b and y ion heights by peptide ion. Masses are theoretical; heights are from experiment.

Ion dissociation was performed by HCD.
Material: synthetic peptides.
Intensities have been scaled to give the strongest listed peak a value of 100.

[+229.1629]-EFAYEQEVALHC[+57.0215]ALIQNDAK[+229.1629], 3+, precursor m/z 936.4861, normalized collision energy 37
mz 359.213 intens 27.0 "b1"
mz 376.276 intens 37.0 "y1"
mz 447.313 intens 100.0 "y2"
mz 506.281 intens 19.0 "b2"
mz 562.340 intens 24.0 "y3"
mz 577.318 intens 40.0 "b3"
mz 676.383 intens 41.0 "y4"
mz 699.872 intens 12.0 "y10^2"
mz 740.382 intens 46.0 "b4"
mz 756.414 intens 1.0 "y11^2"
mz 773.891 intens 19.0 "b11^2"
mz 804.441 intens 47.0 "y5"
mz 853.906 intens 22.0 "b12^2"
mz 869.424 intens 41.0 "b5"
mz 889.424 intens 20.0 "b13^2"
mz 917.525 intens 35.0 "y6"
mz 945.966 intens 10.0 "b14^2"
mz 997.483 intens 21.0 "b6"
mz 1002.509 intens 3.0 "b15^2"
mz 1030.609 intens 19.0 "y7"
mz 1066.538 intens 2.0 "b16^2"
mz 1101.646 intens 20.0 "y8"
mz 1126.525 intens 42.0 "b7"
mz 1225.594 intens 22.0 "b8"
mz 1261.677 intens 19.0 "y9"
mz 1296.631 intens 33.0 "b9"
mz 1398.736 intens 6.0 "y10"
mz 1409.715 intens 17.0 "b10"
mz 1511.820 intens 1.0 "y11"
mz 1582.857 intens 1.0 "y12"

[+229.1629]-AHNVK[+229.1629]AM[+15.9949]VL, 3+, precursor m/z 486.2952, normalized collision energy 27
mz 132.102 intens 5.0 "y1"
mz 219.637 intens 10.0 "b2^2"
mz 231.170 intens 30.0 "y2"
mz 276.658 intens 75.0 "b3^2"
mz 326.192 intens 45.0 "b4^2"
mz 378.206 intens 15.0 "y3"
mz 438.266 intens 30.0 "b2"
mz 449.243 intens 5.0 "y4"
mz 504.821 intens 100.0 "b5^2"
mz 540.340 intens 60.0 "b6^2"
mz 552.309 intens 10.0 "b3"
mz 613.858 intens 60.0 "b7^2"
mz 663.392 intens 10.0 "b8^2"
mz 806.501 intens 15.0 "y5"

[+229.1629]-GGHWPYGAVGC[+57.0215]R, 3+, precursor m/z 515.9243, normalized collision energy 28
mz 175.119 intens 2.0 "y1"
mz 241.140 intens 7.0 "b3^2"
mz 334.179 intens 40.0 "b4^2"
mz 344.213 intens 3.0 "b2"
mz 382.706 intens 22.0 "b5^2"
mz 391.684 intens 1.0 "y7^2"
mz 392.171 intens 8.0 "y3"
mz 440.211 intens 72.0 "y8^2"
mz 464.237 intens 8.0 "b6^2"
mz 481.272 intens 100.0 "b3"
mz 491.239 intens 8.0 "y4"
mz 492.748 intens 4.0 "b7^2"
mz 528.267 intens 5.0 "b8^2"
mz 533.250 intens 12.0 "y9^2"
mz 562.277 intens 7.0 "y5"
mz 619.298 intens 48.0 "y6"
mz 667.351 intens 39.0 "b4"
mz 782.361 intens 27.0 "y7"
mz 879.414 intens 59.0 "y8"

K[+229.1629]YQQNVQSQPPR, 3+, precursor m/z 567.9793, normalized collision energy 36
mz 175.119 intens 18.0 "y1"
mz 261.168 intens 2.0 "b2^2"
mz 272.172 intens 8.0 "y2"
mz 325.197 intens 7.0 "b3^2"
mz 369.224 intens 62.0 "y3"
mz 389.226 intens 8.0 "b4^2"
mz 446.248 intens 10.0 "b5^2"
mz 495.782 intens 11.0 "b6^2"
mz 497.283 intens 12.0 "y4"
mz 521.328 intens 100.0 "b2"
mz 584.315 intens 50.0 "y5"
mz 649.387 intens 48.0 "b3"
mz 712.374 intens 87.0 "y6"
mz 777.446 intens 12.0 "b4"
mz 811.442 intens 34.0 "y7"
mz 891.489 intens 16.0 "b5"
mz 925.485 intens 34.0 "y8"
mz 990.557 intens 5.0 "b6"
mz 1053.544 intens 16.0 "y9"

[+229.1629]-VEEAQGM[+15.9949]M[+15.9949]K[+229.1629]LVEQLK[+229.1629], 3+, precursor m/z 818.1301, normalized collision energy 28
mz 329.239 intens 66.7 "b1"
mz 376.276 intens 100.0 "y1"
mz 458.281 intens 50.0 "b2"
mz 489.360 intens 33.3 "y2"
mz 587.324 intens 33.3 "b3"
mz 617.418 intens 66.7 "y3"
mz 746.461 intens 83.3 "y4"
mz 804.430 intens 50.0 "b10^2"
mz 833.985 intens 16.7 "y10^2"
mz 845.529 intens 33.3 "y5"
mz 853.965 intens 33.3 "b11^2"
mz 918.486 intens 33.3 "b12^2"

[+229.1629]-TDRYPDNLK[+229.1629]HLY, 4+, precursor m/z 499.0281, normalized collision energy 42
mz 182.081 intens 13.0 "y1"
mz 295.165 intens 6.0 "y2"
mz 301.677 intens 16.0 "b3^2"
mz 331.218 intens 6.0 "b1"
mz 383.208 intens 11.0 "b4^2"
mz 432.224 intens 3.0 "y3"
mz 446.245 intens 21.0 "b2"
mz 489.248 intens 100.0 "b6^2"
mz 521.296 intens 64.0 "b9^3"
mz 546.270 intens 66.0 "b7^2"
mz 566.982 intens 11.0 "b10^3"
mz 602.346 intens 6.0 "b3"
mz 602.812 intens 14.0 "b8^2"
mz 781.441 intens 6.0 "b9^2"
mz 789.482 intens 3.0 "y4"
mz 977.489 intens 8.0 "b6"
mz 1091.532 intens 6.0 "b7"
mz 1204.616 intens 7.0 "b8"